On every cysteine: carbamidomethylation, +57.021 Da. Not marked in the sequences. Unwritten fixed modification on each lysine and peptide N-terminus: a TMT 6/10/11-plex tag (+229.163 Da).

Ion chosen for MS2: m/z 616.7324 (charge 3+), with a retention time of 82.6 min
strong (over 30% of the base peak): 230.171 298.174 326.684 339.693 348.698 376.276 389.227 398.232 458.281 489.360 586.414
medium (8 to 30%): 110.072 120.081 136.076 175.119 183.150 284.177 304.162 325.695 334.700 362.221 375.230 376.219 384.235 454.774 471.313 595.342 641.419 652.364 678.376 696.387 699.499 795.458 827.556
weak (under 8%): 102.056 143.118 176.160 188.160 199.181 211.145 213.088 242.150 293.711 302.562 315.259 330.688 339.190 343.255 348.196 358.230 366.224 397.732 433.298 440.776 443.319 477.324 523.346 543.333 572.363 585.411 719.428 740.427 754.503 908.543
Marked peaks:
| m/z | ion |
|---|---|
| 110.07 | immonium H |
| 183.15 | int. LP-CO |
| 211.15 | int. LP |
| 230.17 | whole tag |
| 242.15 | int. LGA |
| 293.71 | y3²⁺ |
| 298.17 | b3²⁺ |
| 315.26 | a1 |
| 339.69 | b4-H2O²⁺ |
| 343.26 | b1 |
| 348.70 | b4²⁺ |
| 376.28 | y1 |
| 389.23 | b5-H2O²⁺ |
| 398.23 | b5²⁺ |
| 454.77 | b6²⁺ |
| 458.28 | b2 |
| 489.36 | y2 |
| 586.41 | y3 |
| 595.34 | b3 |
| 678.38 | b4-H2O |
| 696.39 | b4 |
| 699.50 | y4 |
| 795.46 | b5 |
| 827.56 | y6 |
| 908.54 | b6 |
Peptide call: IDHTVLLGALPLK (secure, 99%)
Modifications: only the fixed ones
Elemental formula: C81[13C]8H152N18[15N]2O21
Calculated monoisotopic mass: 1847.1650 Da
Mass error: +5.6 ppm
Matched intensity: 69%
Bonds covered: 11 of 12
From protein: Phosphatidylglycerophosphatase and protein-tyrosine phosphatase 1 (Ptpmt1, Q66GT5)

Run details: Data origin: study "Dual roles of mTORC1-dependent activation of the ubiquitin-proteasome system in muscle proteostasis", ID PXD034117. Species sampled: Mus musculus. Experimental condition: material: skeletal muscle. Digestion protease: trypsin. Recorded on Q Exactive HF.